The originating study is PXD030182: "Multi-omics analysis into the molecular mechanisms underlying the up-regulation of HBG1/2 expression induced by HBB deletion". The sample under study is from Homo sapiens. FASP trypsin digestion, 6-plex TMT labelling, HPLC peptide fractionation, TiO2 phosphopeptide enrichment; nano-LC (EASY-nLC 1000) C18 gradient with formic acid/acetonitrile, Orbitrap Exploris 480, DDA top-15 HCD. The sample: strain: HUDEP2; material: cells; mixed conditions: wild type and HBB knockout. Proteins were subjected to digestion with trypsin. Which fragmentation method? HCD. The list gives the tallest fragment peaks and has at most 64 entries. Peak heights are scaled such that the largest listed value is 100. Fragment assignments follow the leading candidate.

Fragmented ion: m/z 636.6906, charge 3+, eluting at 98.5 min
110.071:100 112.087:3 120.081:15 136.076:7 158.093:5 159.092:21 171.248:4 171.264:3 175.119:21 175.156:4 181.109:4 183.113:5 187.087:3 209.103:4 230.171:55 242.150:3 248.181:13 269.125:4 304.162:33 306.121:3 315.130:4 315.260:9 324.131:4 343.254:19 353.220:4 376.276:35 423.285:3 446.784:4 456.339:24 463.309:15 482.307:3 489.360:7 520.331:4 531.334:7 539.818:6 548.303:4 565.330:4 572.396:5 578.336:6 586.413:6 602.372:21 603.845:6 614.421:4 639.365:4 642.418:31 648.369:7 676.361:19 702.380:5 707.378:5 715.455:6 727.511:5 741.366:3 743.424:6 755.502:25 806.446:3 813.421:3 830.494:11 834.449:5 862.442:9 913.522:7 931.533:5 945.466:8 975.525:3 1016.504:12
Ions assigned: 175.119: y1 +R, 304.162: y2 +E, 702.380: y6, 945.466: y8 +DQ, 1016.504: y9 +A, 343.254: b1 +[+229.1629]-I, 456.339: b2 +L, 642.418: b3 +W, 755.502: b4 +L, 446.784: b5²⁺ +H, 482.307: b6²⁺ +A, 539.818: b7²⁺ +D, 603.845: b8²⁺ +Q, 639.365: b9²⁺ +A, 158.093: y1-NH3, 315.260: a1, 614.421: a3, 727.511: a4, 181.109: int(HA-CO), 209.103: int(HA), 315.130: int(ADQ), 324.131: int(HAD), 110.071: imm. H, 112.087: imm. R-NH3, 159.092: imm. W, 230.171: tag ion
Match: [+229.1629]-ILWLHADQAVLDER
Conf.: 0.99
Alternatives: -
Elemental formula: C84[13C]4H139N22[15N]O24
Monoisotopic mass: 1907.0468 Da
Mass error: +1.7 ppm
Bond coverage: 11 of 13
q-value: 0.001
Source protein: tRNA dimethylallyltransferase (TRIT1, Q9H3H1)
Residues: 226-239
Species: Homo sapiens
Observed mass: 1907.050 Da